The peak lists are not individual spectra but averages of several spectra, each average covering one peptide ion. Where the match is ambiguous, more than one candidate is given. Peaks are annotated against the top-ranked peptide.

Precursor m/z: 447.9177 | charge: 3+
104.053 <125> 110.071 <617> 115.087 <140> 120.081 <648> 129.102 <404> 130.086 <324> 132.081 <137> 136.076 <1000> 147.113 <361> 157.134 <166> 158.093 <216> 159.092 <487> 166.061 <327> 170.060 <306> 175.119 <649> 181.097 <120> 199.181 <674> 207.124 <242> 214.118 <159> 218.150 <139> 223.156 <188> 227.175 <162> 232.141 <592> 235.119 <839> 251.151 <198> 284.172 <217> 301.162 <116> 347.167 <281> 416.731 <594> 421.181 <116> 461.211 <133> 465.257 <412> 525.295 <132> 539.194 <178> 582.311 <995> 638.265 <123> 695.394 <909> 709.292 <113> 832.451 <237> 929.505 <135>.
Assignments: [(175.12, "y1"), (582.31, "y5"), (695.39, "y6"), (832.45, "y7"), (416.73, "y7++"), (929.51, "y8"), (465.26, "y8++"), (227.18, "b2"), (158.09, "y1-NH3"), (199.18, "a2"), (207.12, "PH-CO internal"), (214.12, "VN internal"), (223.16, "HL-CO internal"), (235.12, "PH internal"), (251.15, "HL internal"), (421.18, "GD[+14.0157]PH internal"), (110.07, "H immonium")]
Putative peptide: LLGD[+14.0157]PHLGHVNR, moderate, 75%; else LLADPHLGHVNR, very low, 20%

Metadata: The sample under study is from Escherichia coli. The experiment used HCD for fragmentation.